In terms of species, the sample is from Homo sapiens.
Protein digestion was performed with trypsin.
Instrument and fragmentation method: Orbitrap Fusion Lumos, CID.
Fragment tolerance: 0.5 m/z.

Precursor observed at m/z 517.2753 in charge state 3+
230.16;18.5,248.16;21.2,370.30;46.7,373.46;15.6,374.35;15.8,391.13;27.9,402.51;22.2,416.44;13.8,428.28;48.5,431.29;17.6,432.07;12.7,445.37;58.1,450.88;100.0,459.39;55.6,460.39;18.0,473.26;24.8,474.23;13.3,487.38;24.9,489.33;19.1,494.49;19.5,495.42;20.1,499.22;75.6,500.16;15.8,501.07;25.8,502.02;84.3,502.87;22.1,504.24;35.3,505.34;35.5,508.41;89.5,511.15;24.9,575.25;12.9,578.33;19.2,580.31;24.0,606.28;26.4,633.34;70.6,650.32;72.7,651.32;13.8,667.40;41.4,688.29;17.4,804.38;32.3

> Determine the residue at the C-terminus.
The residue is arginine (R).

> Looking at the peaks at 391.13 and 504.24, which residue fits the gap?
Observed 113.11, residue mass 113.08, matched to leucine or isoleucine (L/I).

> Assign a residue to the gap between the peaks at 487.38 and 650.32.
The gap comes to 162.94. The residue that fits is tyrosine (Y), residue mass 163.06.

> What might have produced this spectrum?
[+229.1629]-EQYPGIEIESR
Probability: 0.99

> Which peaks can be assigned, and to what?
450.88: y8++, 650.32: b3, 633.34: y5, 459.39: b6++, 504.24: y4, 804.38: b5, 391.13: y3, 487.38: b2, 580.31: b8++, 402.51: y7++ or b5++, 688.29: b10++, 651.32: b3 isotope

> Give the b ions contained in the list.
b2, b3, b5, b6, b8 and b10.

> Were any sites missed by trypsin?
There are none.

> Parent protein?
Migration and invasion enhancer 1 (MIEN1, Q9BRT3), residues 48 to 58.